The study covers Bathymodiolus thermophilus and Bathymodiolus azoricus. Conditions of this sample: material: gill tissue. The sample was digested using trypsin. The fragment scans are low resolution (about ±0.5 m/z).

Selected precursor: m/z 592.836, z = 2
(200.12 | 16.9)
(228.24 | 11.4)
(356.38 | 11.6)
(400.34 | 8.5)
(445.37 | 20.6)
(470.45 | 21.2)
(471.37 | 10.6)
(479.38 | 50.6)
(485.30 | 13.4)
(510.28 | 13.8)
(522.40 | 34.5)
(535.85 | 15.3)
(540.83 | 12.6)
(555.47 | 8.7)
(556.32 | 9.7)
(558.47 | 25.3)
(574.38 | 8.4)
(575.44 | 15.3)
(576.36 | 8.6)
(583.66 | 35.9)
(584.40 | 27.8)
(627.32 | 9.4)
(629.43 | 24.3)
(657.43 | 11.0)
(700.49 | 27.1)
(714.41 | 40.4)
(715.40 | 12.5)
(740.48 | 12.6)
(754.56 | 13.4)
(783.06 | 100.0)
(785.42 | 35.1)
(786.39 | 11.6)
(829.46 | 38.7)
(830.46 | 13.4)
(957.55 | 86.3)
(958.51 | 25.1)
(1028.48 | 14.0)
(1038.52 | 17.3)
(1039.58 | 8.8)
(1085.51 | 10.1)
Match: NIQEAAINAIK, probability 0.99
Matched intensity: 56%
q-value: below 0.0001
Residues whose order the peaks leave open: N8-I10
Fragment matches:
  957.55 y9
  479.38 y9^2+
  829.46 y8
  583.66 precursor-H2O^2+
  700.49 y7
  558.47 y5
  958.51 y9 13C
  629.43 y6
  470.45 y9-H2O^2+
  445.37 y4
  1038.52 b10
  200.12 a2
  535.85 y10^2+
  485.30 b4
  830.46 y8 13C
  740.48 b7
  356.38 b3
  228.24 b2
  556.32 b5
  627.32 b6
  1039.58 b10 13C